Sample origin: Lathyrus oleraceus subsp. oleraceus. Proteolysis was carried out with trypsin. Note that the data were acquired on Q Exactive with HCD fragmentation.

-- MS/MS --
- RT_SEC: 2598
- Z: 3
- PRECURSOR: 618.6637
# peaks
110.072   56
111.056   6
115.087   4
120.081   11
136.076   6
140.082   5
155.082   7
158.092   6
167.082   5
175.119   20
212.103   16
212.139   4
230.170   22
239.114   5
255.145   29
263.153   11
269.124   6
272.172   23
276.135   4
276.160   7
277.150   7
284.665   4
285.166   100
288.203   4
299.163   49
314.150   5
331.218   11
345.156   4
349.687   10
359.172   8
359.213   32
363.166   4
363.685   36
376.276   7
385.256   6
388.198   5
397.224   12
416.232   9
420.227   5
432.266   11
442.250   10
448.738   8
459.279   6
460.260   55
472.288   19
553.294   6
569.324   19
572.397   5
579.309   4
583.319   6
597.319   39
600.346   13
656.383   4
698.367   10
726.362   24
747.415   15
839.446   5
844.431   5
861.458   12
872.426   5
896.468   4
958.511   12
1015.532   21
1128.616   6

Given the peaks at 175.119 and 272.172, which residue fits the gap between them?
Taking the difference yields 97.053, in agreement with proline (P), residue mass 97.053.

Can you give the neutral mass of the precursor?
Applying (m/z − 1.00728) × 3 yields 1852.969 Da.

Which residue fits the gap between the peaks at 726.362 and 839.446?
Between the peaks lies a gap of 113.084, matching leucine or isoleucine (L/I), for which the residue mass is 113.084.

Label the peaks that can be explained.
[(175.119, "y1"), (272.172, "y2"), (385.256, "y3"), (472.288, "y4"), (600.346, "y5"), (747.415, "y6"), (861.458, "y7"), (958.511, "y8"), (1015.532, "y9"), (1128.616, "y10"), (359.213, "b1"), (460.260, "b2"), (597.319, "b3"), (299.163, "b3++"), (726.362, "b4"), (363.685, "b4++"), (839.446, "b5"), (420.227, "b5++"), (896.468, "b6"), (448.738, "b6++"), (158.092, "y1-NH3"), (255.145, "y2-NH3"), (583.319, "y5-NH3"), (844.431, "y7-NH3"), (442.250, "b2-H2O"), (579.309, "b3-H2O"), (331.218, "a1"), (432.266, "a2"), (569.324, "a3"), (698.367, "a4"), (155.082, "internal GP"), (212.103, "internal PN"), (239.114, "internal TH"), (269.124, "internal GPN"), (276.135, "internal FQ"), (345.156, "internal FQS-H2O"), (359.172, "internal PNF"), (363.166, "internal FQS"), (110.072, "imm(H)"), (120.081, "imm(F)"), (230.170, "whole tag")]

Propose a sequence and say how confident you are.
[TMT6plex]-ETHELGPNFQSLPR
How sure: firm

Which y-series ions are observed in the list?
y1, y2, y3, y4, y5, y6, y7, y8, y9 and y10.